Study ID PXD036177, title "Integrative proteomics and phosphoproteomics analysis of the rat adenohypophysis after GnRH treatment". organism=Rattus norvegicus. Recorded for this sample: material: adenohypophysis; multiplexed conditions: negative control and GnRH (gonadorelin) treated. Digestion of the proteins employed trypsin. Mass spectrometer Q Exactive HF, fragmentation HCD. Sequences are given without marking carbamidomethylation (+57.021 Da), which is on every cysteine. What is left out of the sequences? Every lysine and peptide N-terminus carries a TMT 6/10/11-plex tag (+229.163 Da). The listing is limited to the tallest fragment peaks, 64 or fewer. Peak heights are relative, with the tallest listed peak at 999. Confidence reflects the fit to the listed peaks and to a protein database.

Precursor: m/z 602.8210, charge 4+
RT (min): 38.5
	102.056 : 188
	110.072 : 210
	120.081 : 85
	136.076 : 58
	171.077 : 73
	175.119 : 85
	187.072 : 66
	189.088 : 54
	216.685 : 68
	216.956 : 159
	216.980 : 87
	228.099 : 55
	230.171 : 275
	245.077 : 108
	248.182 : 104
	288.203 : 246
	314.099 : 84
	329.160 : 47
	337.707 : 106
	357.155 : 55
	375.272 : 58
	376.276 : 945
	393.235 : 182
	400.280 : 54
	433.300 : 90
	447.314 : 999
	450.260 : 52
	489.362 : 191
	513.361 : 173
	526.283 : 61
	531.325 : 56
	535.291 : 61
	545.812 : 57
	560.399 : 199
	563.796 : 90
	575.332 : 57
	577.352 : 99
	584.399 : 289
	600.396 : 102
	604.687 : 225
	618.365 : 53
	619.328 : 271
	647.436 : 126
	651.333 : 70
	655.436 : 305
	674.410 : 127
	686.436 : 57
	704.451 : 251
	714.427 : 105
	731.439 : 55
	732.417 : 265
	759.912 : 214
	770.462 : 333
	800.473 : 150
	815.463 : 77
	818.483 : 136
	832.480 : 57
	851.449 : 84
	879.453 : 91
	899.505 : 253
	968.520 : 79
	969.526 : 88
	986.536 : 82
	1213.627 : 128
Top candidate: TVTSLSLPSDGTGDSSPGSGK (high, 90%)
Modified residues: only the fixed ones
Elemental formula: C95[13C]8H172N24[15N]2O39
Calculated mass: 2407.2484 Da
Matched intensity: 22%
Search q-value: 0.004
Neutral mass: 2407.255 Da
Order not shown by the fragments: T1-T3, L7-S16, G18-S19
Fragment matches:
230.17,tag ion
337.71,y5^2+
376.28,y1
433.30,y2
531.33,b3
577.35,y4
618.37,b4
674.41,y5
731.44,b5
800.47,b6-H2O
818.48,b6